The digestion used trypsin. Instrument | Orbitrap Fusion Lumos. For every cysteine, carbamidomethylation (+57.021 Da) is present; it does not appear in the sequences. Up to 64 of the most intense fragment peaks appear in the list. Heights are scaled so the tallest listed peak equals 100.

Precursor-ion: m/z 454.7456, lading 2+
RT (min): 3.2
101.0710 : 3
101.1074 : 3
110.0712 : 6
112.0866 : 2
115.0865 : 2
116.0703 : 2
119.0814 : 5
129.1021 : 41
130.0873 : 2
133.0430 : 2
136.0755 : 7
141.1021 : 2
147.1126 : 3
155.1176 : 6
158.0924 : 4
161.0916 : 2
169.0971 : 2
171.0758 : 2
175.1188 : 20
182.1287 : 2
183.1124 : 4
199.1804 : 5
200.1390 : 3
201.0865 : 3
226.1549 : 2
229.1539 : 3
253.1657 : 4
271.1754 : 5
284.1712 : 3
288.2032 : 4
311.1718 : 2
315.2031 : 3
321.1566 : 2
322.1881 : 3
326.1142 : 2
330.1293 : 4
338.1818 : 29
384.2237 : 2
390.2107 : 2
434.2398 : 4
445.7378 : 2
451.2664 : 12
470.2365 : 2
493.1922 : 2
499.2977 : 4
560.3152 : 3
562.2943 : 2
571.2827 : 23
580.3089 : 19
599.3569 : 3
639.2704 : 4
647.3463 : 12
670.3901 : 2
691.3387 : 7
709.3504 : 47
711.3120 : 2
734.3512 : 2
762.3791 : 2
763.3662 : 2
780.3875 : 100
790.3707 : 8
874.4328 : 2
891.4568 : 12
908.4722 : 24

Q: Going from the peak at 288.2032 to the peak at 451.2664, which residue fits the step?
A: The spacing of 163.0632 matches tyrosine (Y), whose residue mass is 163.0633.

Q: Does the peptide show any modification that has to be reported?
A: No, none to report.

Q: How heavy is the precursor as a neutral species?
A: 907.477 Da = 2 × (m/z − 1.00728).

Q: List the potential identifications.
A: KAEEYLR
Reliability: 0.99

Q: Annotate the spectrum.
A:
- 101.1074: a1
- 112.0866: imm. R-NH3
- 136.0755: imm. Y
- 158.0924: y1-NH3
- 175.1188: y1
- 182.1287: b2-H2O
- 183.1124: b2-NH3
- 200.1390: b2
- 201.0865: int(AE)
- 271.1754: y2-NH3
- 288.2032: y2
- 311.1718: b3-H2O
- 330.1293: int(AEE)
- 434.2398: y3-NH3
- 445.7378: precursor-H2O++
- 451.2664: y3
- 493.1922: int(AEEY)
- 562.2943: y4-H2O
- 580.3089: y4
- 691.3387: y5-H2O
- 709.3504: y5
- 762.3791: y6-H2O
- 763.3662: y6-NH3
- 780.3875: y6

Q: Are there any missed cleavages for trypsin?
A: The peptide has 1, after K1.

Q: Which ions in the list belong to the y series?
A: y1, y2, y3, y4, y5 and y6.

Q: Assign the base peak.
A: You are looking at y6 at m/z 780.3875, which corresponds to the last 6 residues (AEEYLR), charge 1+.